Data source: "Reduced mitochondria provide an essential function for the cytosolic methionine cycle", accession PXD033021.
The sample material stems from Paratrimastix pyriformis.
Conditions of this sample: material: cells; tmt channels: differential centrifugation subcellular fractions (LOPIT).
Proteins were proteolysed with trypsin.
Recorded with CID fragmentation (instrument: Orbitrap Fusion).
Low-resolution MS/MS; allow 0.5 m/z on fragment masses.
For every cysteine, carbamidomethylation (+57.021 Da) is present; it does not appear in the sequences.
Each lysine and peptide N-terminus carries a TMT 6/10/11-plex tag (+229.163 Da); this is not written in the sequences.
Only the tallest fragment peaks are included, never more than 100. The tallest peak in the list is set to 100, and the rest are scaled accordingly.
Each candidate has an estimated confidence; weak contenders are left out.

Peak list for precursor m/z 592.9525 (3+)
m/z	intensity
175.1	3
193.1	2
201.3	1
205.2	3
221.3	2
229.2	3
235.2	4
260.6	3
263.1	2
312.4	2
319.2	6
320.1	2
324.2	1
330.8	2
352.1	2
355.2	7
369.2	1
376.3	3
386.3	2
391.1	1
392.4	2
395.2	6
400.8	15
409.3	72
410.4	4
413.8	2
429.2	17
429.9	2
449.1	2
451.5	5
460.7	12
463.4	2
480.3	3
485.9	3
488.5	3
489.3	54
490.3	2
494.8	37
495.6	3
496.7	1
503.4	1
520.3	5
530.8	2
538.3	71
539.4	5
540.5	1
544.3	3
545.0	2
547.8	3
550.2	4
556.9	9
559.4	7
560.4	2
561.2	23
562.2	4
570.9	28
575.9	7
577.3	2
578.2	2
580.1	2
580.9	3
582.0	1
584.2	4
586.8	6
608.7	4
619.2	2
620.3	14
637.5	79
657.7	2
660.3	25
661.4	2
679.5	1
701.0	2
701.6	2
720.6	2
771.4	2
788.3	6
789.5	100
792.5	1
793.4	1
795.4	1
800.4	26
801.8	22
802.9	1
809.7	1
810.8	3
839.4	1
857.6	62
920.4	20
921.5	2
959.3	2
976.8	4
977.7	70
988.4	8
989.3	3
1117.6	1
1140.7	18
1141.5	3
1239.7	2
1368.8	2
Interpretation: DTDVEMGYVEPHR, firm
Modifications: only the fixed ones
Theoretical neutral mass: 1775.8351 Da
Precursor error: +0.3 ppm
Explained intensity: 83%
Species: Paratrimastix pyriformis
Measured neutral mass: 1775.836 Da
Fragment ions: 175.1: y_1; 312.4: y_2; 409.3: y_3; 205.2: y_3++; 538.3: y_4; 637.5: y_5; 319.2: y_5++; 800.4: y_6; 400.8: y_6++; 857.6: y_7; 429.2: y_7++; 988.4: y_8; 494.8: y_8++; 559.4: y_9++; 561.2: b_3; 660.3: b_4; 789.5: b_5; 920.4: b_6; 460.7: b_6++; 977.7: b_7; 489.3: b_7++; 1140.7: b_8; 570.9: b_8++; 1239.7: b_9; 1368.8: b_10; 801.8: b_12++; 520.3: y_4-H2O; 480.3: b_7-H2O++; 620.3: b_9++ or y_5-NH3; 410.4: y_3 iso1; 539.4: y_4 iso1; 562.2: b_3 iso1; 661.4: b_4 iso1; 921.5: b_6 iso1; 989.3: y_8 iso1; 1141.5: b_8 iso1